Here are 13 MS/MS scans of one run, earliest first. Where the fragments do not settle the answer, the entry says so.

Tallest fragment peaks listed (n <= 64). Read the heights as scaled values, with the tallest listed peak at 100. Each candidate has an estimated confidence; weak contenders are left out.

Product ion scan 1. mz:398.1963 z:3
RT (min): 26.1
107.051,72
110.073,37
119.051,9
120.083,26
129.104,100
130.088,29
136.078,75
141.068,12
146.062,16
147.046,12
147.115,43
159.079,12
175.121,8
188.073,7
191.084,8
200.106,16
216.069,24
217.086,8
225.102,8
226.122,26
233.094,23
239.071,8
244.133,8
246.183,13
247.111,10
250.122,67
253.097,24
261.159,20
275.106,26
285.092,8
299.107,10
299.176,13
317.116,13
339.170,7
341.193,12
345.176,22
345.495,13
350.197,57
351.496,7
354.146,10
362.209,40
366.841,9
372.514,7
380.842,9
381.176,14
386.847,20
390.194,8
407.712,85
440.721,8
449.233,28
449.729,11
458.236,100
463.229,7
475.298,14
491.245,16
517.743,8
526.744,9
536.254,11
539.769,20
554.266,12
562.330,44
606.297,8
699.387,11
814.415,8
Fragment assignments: 147.115 (y1 +K), 261.159 (y2 +N), 362.209 (y3 +T), 475.298 (y4 +L), 562.330 (y5 +S), 699.387 (y6 +H), 350.197 (y6^2), 814.415 (y7 +D), 407.712 (y7^2), 458.236 (y8^2 +T), 539.769 (y9^2 +Y), 129.104 (y1-18), 130.088 (y1-17), 244.133 (y2-17), 341.193 (y6-18^2), 449.233 (y8-18^2), 250.122 (a2), 217.086 (internal TD), 225.102 (internal HS), 253.097 (internal DH), 354.146 (internal TDH), 110.073 (H immonium), 136.078 (Y immonium)
Ranking:
1. NYTDHSLTNK 99%
Formula: C50H77N15O19 | Mass error: +12.6 ppm | From protein: DNA topoisomerase (RAK27_06545, A0AAW9JPC2)

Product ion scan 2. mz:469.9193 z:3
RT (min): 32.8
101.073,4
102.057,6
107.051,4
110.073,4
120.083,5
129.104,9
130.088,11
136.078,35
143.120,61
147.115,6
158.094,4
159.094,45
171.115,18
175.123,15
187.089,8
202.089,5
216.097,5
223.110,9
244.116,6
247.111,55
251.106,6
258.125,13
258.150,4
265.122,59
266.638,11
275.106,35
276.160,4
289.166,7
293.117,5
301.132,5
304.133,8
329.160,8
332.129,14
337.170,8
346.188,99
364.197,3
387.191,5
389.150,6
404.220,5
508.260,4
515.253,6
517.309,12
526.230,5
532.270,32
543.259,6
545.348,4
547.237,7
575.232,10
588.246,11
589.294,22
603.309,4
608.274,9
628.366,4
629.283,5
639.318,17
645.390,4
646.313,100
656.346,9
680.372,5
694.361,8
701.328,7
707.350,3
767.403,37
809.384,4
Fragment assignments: none made
Ranking: none found

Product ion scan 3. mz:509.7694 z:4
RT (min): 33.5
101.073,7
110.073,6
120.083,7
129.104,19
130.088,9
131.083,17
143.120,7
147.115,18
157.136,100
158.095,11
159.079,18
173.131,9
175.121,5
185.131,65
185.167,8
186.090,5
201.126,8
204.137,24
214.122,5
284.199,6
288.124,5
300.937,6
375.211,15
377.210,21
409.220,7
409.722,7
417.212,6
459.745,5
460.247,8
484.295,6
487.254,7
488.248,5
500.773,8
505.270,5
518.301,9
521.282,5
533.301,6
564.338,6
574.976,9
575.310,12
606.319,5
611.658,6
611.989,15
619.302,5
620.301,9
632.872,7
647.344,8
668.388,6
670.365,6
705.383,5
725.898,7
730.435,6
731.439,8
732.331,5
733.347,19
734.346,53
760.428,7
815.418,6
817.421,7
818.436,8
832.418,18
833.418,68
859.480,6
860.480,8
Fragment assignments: 175.121 (y1 +R), 564.338 (y10^2), 632.872 (y11^2 +H), 668.388 (y12^2 +A), 725.898 (y13^2 +D), 574.976 (y16^3 +GSQ), 186.090 (b2 +NA), 158.095 (a2), 505.270 (p-18^4), 101.073 (Q immonium), 110.073 (H immonium), 575.310 (y16^3+i)
Ranking:
1. NAQGSQDAHEAIRPSSVLR 90%
Formula: C83H138N30O30 | Mass error: +14.2 ppm | From protein: DNA topoisomerase 1 (topA, A0AAW9K402)
Probably mixed in: SAEFVHSLK/2 at m/z 509.28, with 147.115 (y1), 159.079 (b2), 288.124 (b3), 484.295 (y4), 730.435 (y6), 859.480 (y7)

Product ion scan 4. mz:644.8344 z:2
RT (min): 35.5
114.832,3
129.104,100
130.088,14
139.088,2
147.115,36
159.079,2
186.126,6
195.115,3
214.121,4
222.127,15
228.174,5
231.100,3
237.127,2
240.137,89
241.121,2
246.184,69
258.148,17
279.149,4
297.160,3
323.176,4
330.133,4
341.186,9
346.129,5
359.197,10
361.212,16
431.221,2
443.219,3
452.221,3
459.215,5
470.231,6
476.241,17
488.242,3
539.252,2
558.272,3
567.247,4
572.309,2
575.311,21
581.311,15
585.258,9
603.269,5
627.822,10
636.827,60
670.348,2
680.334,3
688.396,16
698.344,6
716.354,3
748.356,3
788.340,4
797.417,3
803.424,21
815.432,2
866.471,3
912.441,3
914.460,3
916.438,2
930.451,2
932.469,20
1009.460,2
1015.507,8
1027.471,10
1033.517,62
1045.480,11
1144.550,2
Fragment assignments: 147.115 (y1 +K), 866.471 (y8), 159.079 (b2 +SA), 1045.480 (b10), 130.088 (y1-17), 1027.471 (b10-18)
Ranking:
1. SATYGYVTTTPK 50%
2. another sequence or form 50%

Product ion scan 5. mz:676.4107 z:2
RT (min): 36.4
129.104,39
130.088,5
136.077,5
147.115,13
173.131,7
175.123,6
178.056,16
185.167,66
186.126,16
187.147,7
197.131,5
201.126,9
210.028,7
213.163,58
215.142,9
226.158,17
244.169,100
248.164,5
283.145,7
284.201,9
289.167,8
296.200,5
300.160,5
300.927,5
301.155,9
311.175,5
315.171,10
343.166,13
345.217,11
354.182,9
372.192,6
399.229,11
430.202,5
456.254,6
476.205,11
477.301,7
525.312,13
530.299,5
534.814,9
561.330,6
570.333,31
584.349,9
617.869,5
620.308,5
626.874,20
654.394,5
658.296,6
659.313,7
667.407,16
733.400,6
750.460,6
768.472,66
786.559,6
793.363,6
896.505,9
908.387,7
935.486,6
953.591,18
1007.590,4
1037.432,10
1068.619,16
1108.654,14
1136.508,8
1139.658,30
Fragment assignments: 147.115 (y1 +K), 244.169 (y2 +P), 345.217 (y3 +T), 768.472 (y7), 953.591 (y9 +GK), 477.301 (y9^2), 1068.619 (y10 +D), 534.814 (y10^2), 1139.658 (y11 +A), 570.333 (y11^2), 626.874 (y12^2 +L), 213.163 (b2 +VL), 284.201 (b3 +A), 399.229 (b4 +D), 456.254 (b5 +G), 584.349 (b6 +K), 1108.654 (b11), 129.104 (y1-18), 130.088 (y1-17), 226.158 (y2-18), 654.394 (y6-17), 750.460 (y7-18), 561.330 (y11-18^2), 617.869 (y12-18^2), 185.167 (a2), 667.407 (p-18^2), 186.126 (internal GK), 187.147 (internal LT-28), 197.131 (internal PV), 215.142 (internal LT), 300.160 (internal LAD), 301.155 (internal DGK), 311.175 (internal PVN), 372.192 (internal ADGK), 525.312 (internal PVNLT)
Ranking:
1. VLADGKPVNLTPK 99%
Formula: C61H106N16O18 | Mass error: +14.6 ppm | From protein: Response regulator transcription factor (RAK27_17465, A0AAW9JV89)

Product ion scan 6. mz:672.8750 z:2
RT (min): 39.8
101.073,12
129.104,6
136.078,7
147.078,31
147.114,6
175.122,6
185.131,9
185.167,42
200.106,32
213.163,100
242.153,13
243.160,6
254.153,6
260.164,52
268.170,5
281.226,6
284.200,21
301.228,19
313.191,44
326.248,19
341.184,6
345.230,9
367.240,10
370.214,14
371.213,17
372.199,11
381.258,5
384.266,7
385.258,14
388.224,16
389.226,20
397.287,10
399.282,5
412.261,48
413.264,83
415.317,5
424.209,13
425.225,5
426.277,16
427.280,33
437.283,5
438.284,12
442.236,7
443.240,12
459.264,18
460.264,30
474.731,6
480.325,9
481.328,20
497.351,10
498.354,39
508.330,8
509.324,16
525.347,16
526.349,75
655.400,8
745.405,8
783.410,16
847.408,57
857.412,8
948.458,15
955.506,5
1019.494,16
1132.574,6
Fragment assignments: 147.114 (y1 +K), 847.408 (y8), 424.209 (y8^2), 948.458 (y9 +T), 474.731 (y9^2), 1019.494 (y10 +A), 1132.574 (y11 +I), 213.163 (b2 +VL), 326.248 (b3 +I), 397.287 (b4 +A), 129.104 (y1-18), 783.410 (y8-64), 480.325 (b5-18), 185.167 (a2)
Ranking:
1. VLIATPGGNM(ox)EVK 90%
Formula: C58H101N15O19S | Mass error: +17.5 ppm | From protein: Transcription elongation factor GreA (greA, A0AAW9KAW1)

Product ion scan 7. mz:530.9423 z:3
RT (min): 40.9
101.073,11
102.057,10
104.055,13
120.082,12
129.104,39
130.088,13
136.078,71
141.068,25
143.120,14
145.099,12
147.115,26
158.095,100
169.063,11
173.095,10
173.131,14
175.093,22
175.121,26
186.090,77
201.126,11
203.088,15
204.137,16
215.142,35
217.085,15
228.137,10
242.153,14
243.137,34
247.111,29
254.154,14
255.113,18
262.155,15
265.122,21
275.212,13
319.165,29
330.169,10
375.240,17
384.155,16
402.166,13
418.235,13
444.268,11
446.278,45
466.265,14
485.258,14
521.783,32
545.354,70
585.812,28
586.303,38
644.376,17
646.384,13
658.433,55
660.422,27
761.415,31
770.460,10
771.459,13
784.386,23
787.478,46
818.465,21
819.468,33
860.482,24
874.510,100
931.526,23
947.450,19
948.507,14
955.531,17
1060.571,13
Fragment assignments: 175.121 (y1 +R), 485.258 (y3 +YF), 784.386 (y6 +GNQ), 947.450 (y7 +Y), 158.095 (y1-17), 120.082 (F immonium), 136.078 (Y immonium)
Ranking:
1. TKSDIVYGNQYFR 90%
Formula: C72H107N19O22 | Mass error: +13.4 ppm | From protein: bis(5'-nucleosyl)-tetraphosphatase (symmetrical) (yqeK, A0AAW9K8J5)

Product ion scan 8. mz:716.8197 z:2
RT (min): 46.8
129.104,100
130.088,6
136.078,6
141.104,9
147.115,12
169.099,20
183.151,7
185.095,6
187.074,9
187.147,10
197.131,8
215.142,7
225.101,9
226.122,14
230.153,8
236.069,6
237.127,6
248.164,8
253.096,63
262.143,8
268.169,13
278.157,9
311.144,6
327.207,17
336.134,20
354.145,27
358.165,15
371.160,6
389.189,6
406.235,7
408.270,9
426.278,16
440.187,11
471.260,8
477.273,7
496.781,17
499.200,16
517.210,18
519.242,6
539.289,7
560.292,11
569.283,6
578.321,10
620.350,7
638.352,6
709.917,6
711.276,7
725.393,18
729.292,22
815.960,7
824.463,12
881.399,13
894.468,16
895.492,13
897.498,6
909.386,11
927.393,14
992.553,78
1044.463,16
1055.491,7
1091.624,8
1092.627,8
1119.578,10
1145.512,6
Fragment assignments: 147.115 (y1 +K), 262.143 (y2 +D), 881.399 (y7), 1044.463 (y8 +Y), 1145.512 (y9 +T), 187.074 (b2 +AD), 129.104 (y1-18), 130.088 (y1-17), 371.160 (b4-18), 136.078 (Y immonium)
Ranking:
1. ADTTYDDFLEDK 90%
Formula: C62H89N13O26 | Mass error: +14.4 ppm | From protein: ATP-binding cassette domain-containing protein (RAK27_02555, A0AAW9JV58)
Probably mixed in: DHTYPDPTKVPAVFTASATK/3 at m/z 716.04, with 248.164 (y2), 253.096 (b2), 354.145 (b3), 406.235 (y4), 477.273 (y5), 517.210 (b4), 578.321 (y6), 725.393 (y7), 729.292 (b6), 824.463 (y8), 927.393 (b8), 992.553 (y10), 1055.491 (b9), 1091.624 (y11)

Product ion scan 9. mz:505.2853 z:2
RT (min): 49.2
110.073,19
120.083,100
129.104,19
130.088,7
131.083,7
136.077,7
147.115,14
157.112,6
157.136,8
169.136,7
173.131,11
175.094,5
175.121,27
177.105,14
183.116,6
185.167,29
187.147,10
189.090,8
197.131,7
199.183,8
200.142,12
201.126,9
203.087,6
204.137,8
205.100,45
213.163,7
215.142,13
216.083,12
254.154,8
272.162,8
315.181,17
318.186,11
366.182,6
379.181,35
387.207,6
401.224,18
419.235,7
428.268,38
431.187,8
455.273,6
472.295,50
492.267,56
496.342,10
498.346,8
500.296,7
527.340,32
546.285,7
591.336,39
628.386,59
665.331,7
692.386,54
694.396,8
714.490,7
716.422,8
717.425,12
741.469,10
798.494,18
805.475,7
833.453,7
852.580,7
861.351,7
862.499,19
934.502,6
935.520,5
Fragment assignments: 175.121 (y1 +R), 379.181 (y3 +GM(ox)), 492.267 (y4 +I), 591.336 (y5 +V), 692.386 (y6 +T), 805.475 (y7 +L), 862.499 (y8 +G), 205.100 (b2 +FG), 318.186 (b3 +L), 419.235 (b4 +T), 157.112 (y1-18), 315.181 (y3-64), 428.268 (y4-64), 527.340 (y5-64), 628.386 (y6-64), 741.469 (y7-64), 798.494 (y8-64), 401.224 (b4-18), 500.296 (b5-18), 177.105 (a2), 173.131 (internal TV-28), 183.116 (internal TV-18), 185.167 (internal VI-28), 187.147 (internal LT-28), 197.131 (internal LT-18), 201.126 (internal TV), 213.163 (internal VI), 215.142 (internal LT), 254.154 (internal GLT-18), 272.162 (internal GLT), 120.083 (F immonium)
Ranking:
1. FGLTVIGM(ox)R 99%
Formula: C45H76N12O12S | Mass error: +13.3 ppm | From protein: TrkA family potassium uptake protein (RAK27_16575, A0AAW9K6M1)

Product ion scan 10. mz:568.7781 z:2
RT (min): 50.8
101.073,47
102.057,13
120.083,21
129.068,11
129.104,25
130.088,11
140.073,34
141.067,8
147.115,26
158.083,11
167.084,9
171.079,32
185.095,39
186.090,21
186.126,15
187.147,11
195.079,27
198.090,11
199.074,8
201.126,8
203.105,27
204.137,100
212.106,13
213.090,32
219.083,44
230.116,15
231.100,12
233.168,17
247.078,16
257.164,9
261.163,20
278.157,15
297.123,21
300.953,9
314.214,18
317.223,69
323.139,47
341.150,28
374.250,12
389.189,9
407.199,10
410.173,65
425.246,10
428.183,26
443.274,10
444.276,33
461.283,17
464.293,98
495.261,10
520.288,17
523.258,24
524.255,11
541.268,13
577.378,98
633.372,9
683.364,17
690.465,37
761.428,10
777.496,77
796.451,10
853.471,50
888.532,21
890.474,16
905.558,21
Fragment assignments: 147.115 (y1 +K), 278.157 (y2 +M), 407.199 (y3 +E), 520.288 (y4 +I), 633.372 (y5 +I), 761.428 (y6 +Q), 890.474 (y7 +E), 247.078 (b2 +DM), 129.104 (y1-18), 130.088 (y1-17), 389.189 (y3-18), 219.083 (a2), 101.073 (Q immonium), 102.057 (E immonium)
Ranking:
1. DMEQIIEMK 90%
Formula: C47H81N11O17S2 | Mass error: +14.3 ppm

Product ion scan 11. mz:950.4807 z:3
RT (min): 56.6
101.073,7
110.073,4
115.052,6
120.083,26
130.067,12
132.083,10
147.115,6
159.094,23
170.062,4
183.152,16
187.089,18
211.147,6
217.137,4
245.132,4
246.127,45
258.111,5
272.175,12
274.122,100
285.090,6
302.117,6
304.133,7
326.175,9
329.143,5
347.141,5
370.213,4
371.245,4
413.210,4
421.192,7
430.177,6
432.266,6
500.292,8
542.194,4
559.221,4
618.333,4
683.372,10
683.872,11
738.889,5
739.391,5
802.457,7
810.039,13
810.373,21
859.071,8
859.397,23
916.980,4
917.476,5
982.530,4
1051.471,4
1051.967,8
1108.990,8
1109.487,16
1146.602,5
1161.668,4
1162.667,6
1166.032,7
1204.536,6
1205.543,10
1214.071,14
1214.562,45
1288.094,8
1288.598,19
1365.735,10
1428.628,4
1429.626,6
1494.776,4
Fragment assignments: 147.115 (y1 +K), 432.266 (y3 +WV), 618.333 (y5 +AD), 802.457 (y7 +AL), 1365.735 (y12), 683.372 (y12^2), 1494.776 (y13 +E), 302.117 (b2 +WD), 430.177 (b3 +Q), 559.221 (b4 +E), 738.889 (y13-18^2), 916.980 (y16-17^2), 542.194 (b4-17), 274.122 (a2), 326.175 (internal VEP), 370.213 (internal QLQ), 101.073 (Q immonium), 110.073 (H immonium), 159.094 (W immonium), 683.872 (y12^2+i), 739.391 (y13-18^2+i), 917.476 (y16-17^2+i)
Ranking:
1. WDQEAEQLQQVEPDTHIALADWVK 90%
Formula: C127H189N33O42 | Mass error: +18.8 ppm | From protein: tRNA (Adenosine(37)-N6)-threonylcarbamoyltransferase complex dimerization subunit type 1 TsaB (tsaB, A0AAW9K3N9)

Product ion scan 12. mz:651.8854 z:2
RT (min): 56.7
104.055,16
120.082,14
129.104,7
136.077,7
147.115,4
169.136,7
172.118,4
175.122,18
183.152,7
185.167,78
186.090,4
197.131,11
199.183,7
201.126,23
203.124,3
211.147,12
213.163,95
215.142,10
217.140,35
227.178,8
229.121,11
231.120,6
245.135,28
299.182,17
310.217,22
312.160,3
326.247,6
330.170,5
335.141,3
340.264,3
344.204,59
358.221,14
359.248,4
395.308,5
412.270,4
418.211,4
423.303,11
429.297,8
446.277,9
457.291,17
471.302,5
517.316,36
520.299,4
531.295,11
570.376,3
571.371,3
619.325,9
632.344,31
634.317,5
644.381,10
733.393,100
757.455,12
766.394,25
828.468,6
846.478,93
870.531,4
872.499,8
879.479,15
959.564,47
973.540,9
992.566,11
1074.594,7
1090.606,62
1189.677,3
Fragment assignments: 175.122 (y1 +R), 359.248 (y3 +AI), 446.277 (y4 +S), 517.316 (y5 +A), 632.344 (y6 +D), 733.393 (y7 +T), 846.478 (y8 +L), 959.564 (y9 +L), 1090.606 (y10 +M), 1189.677 (y11 +V), 213.163 (b2 +LV), 344.204 (b3 +M), 457.291 (b4 +L), 570.376 (b5 +L), 828.468 (y8-18), 185.167 (a2), 429.297 (a4), 197.131 (internal LT-18), 199.183 (internal LL-28), 203.124 (internal VM-28), 215.142 (internal LT), 217.140 (internal ML-28), 227.178 (internal LL), 231.120 (internal VM), 245.135 (internal ML), 312.160 (internal LTD-18), 330.170 (internal LTD), 358.221 (internal MLL), 104.055 (M immonium)
Ranking:
1. LVMLLTDASAIR 99%
Formula: C57H103N15O17S | Mass error: +14.2 ppm | From protein: Lysine--tRNA ligase (lysS, A0AAW9K339)

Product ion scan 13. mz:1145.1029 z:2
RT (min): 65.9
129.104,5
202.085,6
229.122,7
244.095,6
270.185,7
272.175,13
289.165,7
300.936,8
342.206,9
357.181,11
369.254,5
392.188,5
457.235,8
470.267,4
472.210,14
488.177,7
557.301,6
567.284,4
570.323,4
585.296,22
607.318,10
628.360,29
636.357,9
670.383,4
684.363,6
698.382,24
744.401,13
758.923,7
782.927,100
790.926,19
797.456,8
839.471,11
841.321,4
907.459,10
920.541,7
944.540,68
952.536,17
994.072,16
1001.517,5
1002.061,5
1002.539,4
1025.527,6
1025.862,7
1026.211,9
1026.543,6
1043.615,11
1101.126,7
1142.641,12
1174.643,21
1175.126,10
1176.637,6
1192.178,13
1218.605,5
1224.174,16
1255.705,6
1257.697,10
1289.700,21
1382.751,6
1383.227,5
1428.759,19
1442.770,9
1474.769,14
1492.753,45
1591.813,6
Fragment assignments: 744.401 (y7), 907.459 (y8 +Y), 1492.753 (y13), 1591.813 (y14 +V), 229.122 (b2 +DL), 357.181 (b3 +Q), 472.210 (b4 +D), 585.296 (b5 +L), 698.382 (b6 +L), 797.456 (b7 +V), 1382.751 (b12), 129.104 (y1-18), 1428.759 (y13-64), 567.284 (b5-18), 557.301 (a5), 670.383 (a6), 342.206 (internal DLL), 392.188 (internal LDY), 470.267 (internal LQDL)
Ranking:
1. DLQDLLVPIM(ox)LDYPNSDAIK 90%
Formula: C102H165N23O34S | Mass error: +13.2 ppm | From protein: DNA mismatch repair protein MutL (mutL, A0AAW9K099)

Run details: Conditions of this sample: material: bacterial cells; medium: meat simulation medium; time: exponential growth phase. Digest: trypsin. For these measurements the instrument was Q Exactive HF-X and fragmentation was done by HCD.